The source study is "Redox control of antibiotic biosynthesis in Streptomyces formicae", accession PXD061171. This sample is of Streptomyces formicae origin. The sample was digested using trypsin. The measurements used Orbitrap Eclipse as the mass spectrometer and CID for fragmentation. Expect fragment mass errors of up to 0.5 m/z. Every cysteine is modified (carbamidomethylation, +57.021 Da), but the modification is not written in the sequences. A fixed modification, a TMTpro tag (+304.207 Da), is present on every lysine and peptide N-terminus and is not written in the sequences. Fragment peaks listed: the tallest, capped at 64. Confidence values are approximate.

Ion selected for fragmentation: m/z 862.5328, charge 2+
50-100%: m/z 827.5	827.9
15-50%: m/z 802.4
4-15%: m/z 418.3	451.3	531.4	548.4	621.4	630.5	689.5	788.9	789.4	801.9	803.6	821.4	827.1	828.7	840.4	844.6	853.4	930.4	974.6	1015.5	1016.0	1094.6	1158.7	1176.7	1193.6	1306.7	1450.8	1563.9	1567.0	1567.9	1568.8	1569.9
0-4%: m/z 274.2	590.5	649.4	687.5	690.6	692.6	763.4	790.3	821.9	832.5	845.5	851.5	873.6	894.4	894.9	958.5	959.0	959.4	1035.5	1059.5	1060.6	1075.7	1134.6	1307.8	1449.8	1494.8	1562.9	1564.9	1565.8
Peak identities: 451.3 = y1 +K; 548.4 = y2 +P; 649.4 = y3 +T; 851.5 = y5 +TT; 1094.6 = y7 +GW; 1193.6 = y8 +V; 1306.7 = y9 +L; 418.3 = b1 +L; 531.4 = b2 +L; 630.5 = b3 +V; 687.5 = b4 +G; 873.6 = b5 +W; 974.6 = b6 +T; 1075.7 = b7 +T; 1158.7 = b8-H2O; 1307.8 = y9 13C
ID: LLVGWTTTPK
ID confidence: secure, 99%
Modifications: only the fixed ones; Theoretical neutral mass: 1723.0529 Da; Precursor mass error: -1.1 ppm; Share of listed intensity explained: 20%; Protein: non-specific serine/threonine protein kinase (KY5_4862, A0A291QDJ8); Residues: 601-610; Order not shown by the fragments: none